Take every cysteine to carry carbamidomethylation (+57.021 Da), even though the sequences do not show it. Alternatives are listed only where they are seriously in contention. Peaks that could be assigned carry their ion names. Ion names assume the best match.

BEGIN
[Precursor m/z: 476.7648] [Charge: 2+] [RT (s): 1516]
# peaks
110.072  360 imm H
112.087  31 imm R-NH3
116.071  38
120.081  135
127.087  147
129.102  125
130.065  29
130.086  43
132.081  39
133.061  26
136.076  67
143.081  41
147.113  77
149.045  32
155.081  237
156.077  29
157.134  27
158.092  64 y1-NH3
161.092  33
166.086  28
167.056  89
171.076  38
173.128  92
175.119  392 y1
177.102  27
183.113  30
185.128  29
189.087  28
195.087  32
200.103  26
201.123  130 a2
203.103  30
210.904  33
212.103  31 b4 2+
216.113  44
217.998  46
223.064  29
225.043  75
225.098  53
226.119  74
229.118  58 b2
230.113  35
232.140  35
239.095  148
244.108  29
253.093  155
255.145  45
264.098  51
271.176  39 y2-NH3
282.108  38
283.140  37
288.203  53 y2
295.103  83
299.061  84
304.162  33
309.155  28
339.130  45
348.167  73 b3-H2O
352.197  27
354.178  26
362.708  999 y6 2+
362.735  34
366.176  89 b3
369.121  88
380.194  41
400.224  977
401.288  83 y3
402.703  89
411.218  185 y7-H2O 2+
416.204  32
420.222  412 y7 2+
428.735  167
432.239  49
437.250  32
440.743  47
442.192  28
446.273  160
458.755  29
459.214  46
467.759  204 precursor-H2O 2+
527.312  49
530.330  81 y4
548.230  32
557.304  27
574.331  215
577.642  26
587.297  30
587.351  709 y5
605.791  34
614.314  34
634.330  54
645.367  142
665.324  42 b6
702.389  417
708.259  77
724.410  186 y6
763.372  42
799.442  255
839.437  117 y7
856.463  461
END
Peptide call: IDHGELIR
ID confidence: almost certain
Error: +1.3 ppm; Share of listed intensity explained: 40%; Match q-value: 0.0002; From protein: Phosphotransferase (A0A0F7SS58); Protein positions: 183-190; Neutral mass: 951.515 Da

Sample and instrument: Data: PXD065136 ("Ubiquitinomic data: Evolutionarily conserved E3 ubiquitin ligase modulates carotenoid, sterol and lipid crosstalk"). The sample comes from Phaffia rhodozyma. Sample details: strain: CBS 6938; material: cells; time: 12 h culture; extract: K-ε-GG ubiquitin remnant peptide enrichment. Digestion enzyme: trypsin. Recorded with HCD fragmentation (instrument: Q Exactive HF-X).